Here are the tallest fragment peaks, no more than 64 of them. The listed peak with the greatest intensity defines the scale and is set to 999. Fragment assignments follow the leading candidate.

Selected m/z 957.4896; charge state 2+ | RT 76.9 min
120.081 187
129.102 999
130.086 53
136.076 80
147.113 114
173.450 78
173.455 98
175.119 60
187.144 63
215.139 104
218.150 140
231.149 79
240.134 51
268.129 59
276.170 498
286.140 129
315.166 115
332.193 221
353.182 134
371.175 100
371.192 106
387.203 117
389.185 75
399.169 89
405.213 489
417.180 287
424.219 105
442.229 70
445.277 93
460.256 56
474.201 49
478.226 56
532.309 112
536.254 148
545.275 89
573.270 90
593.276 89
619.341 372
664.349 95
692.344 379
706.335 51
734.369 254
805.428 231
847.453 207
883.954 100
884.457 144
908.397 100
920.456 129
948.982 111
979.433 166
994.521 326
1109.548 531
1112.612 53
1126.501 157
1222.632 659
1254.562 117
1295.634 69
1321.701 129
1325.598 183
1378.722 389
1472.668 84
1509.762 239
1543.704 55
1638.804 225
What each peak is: y(1)+ +K = 147.113, y(2)+ +A = 218.150, y(3)+ +N = 332.193, y(4)+ +L = 445.277, y(5)+ +S = 532.309, y(6)+ +S = 619.341, y(7)+ +D = 734.369, y(8)+ +L = 847.453, y(9)+ +F = 994.521, y(10)+ +D = 1109.548, y(11)+ +I = 1222.632, y(12)+ +V = 1321.701, y(13)+ +G = 1378.722, y(14)+ +M = 1509.762, y(15)+ +E = 1638.804, y(16)++ +K = 883.954, b(2)+ +FK = 276.170, b(3)+ +E = 405.213, b(4)+ +M = 536.254, b(5)+ +G = 593.276, b(6)+ +V = 692.344, b(7)+ +I = 805.428, b(8)+ +D = 920.456, b(11)+ +FLD = 1295.634, y(1)-H2O+ = 129.102, y(1)-NH3+ = 130.086, y(3)-NH3+ = 315.166, b(3)-H2O+ = 387.203, a(6)+ = 664.349, prec-NH3++ = 948.982, int(KEM-H2O) = 371.175, int(KEM) = 389.185, int(EMGV) = 417.180, imm F = 120.081, y(16)++ 13C = 884.457
Interpretation: FKEMGVIDFLDSSLNAK (prob. 0.99)
Calculated monoisotopic mass: 1912.9605 Da
Share of listed intensity explained: 76%
Cleavages seen: 16 of 16
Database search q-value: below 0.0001
From protein: RND efflux system, periplasmic fusion protein CmeA (SMUL_0829, A0AA86AM20)
Residues: 255-271
Taxon: Sulfurospirillum multivorans
Precursor neutral mass: 1912.965 Da

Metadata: Species listed for the study: Sulfurospirillum multivorans and Sulfurospirillum cavolei NBRC 109482. The sample: material: cells; extract: crude extract, short SDS gel cleanup. Protein digestion was performed with trypsin. Spectra were recorded on Orbitrap Fusion using HCD fragmentation.